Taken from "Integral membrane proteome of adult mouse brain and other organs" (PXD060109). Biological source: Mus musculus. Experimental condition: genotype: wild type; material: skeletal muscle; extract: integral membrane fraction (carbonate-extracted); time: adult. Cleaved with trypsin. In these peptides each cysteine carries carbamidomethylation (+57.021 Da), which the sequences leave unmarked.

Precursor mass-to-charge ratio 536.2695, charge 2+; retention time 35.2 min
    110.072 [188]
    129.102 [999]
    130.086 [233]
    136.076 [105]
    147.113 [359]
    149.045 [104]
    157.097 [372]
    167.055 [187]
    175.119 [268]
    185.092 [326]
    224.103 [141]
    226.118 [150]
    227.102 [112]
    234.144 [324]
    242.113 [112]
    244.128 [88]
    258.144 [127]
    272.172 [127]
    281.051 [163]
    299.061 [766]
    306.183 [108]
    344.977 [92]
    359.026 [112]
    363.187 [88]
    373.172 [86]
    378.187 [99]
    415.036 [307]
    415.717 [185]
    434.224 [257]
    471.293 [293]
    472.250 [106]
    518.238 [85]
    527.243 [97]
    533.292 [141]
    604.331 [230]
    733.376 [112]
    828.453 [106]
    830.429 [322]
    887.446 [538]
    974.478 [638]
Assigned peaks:
y(1)	147.113
y(2)	234.144
y(3)	363.187
y(4)	434.224
y(5)	533.292
y(6)	604.331
y(7)	733.376
y(8)	830.429
y(8)^2	415.717
y(9)	887.446
y(10)	974.478
b(2)	185.092
b(3)	242.113
y(1)-18	129.102
y(1)-17	130.086
y(5)-18^2	258.144
b(3)-18	224.103
a(2)	157.097
internal PE	227.102
Call: PSGPEAVAESK 0.99
PTMs: none; Matched intensity: 61%; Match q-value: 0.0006; From protein: Periaxin (Prx, O55103); Species: Mus musculus; Measured neutral mass: 1070.524 Da; Residues whose order the peaks leave open: none